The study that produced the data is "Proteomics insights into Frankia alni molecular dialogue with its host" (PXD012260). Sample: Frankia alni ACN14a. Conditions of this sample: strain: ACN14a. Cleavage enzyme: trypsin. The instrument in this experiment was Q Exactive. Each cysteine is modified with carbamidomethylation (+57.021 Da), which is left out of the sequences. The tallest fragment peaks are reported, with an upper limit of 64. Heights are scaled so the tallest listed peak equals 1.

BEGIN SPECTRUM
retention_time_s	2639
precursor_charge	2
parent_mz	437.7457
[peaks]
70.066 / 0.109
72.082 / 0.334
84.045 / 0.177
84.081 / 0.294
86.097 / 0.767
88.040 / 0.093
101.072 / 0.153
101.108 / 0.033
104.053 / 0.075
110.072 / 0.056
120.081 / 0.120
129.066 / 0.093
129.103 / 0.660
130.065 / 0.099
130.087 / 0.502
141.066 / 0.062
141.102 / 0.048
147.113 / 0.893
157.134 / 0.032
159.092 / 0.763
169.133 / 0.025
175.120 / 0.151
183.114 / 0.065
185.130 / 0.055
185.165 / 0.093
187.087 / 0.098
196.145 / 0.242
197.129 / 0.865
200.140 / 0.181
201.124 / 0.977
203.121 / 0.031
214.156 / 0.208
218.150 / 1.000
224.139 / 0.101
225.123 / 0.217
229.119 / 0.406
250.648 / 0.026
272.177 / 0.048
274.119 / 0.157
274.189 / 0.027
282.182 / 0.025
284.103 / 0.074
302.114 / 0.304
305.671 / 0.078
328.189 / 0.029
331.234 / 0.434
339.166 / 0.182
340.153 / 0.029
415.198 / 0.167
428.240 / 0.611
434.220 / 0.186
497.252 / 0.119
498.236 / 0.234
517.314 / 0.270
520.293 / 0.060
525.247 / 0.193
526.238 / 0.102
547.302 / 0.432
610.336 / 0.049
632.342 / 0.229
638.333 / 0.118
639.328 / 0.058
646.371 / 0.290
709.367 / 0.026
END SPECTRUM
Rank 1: QLDWLAK via the M+1 peak
Match confidence: 90%
Modified residues: none
Calculated monoisotopic mass: 872.4756 Da
Matched intensity: 67%
Bonds covered: 5 of 6
What each peak is: y(1) (147.11), y(2) (218.15), y(3) (331.23), y(4) (517.31), y(5) (632.34), y(1)-H2O (129.10), y(1)-NH3 (130.09), y(2)-H2O (200.14), y(2)-NH3 (201.12), y(4)-NH3++ (250.65), b(2)-H2O (224.14), b(2)-NH3 (225.12), b(3)-H2O (339.17), b(3)-NH3 (340.15), b(4)-H2O (525.25), b(5)-H2O (638.33), b(6)-H2O (709.37), a(1) (101.07), a(2) (214.16), prec-H2O++ (428.24), internal LA-CO (157.13), internal LA (185.13), internal DW-CO (274.12), internal DW (302.11), internal LDW (415.20), imm. Q-NH3 (84.05), imm. K-NH3 (84.08), imm. L/I (86.10), imm. D (88.04), imm. K (101.11), imm. W (159.09)
Probably mixed in: DLVLCVR (2+), giving y(1) (175.12), b(2) (229.12), y(2) (274.19), b(3) (328.19), y(3) (434.22), y(4) (547.30), y(5) (646.37)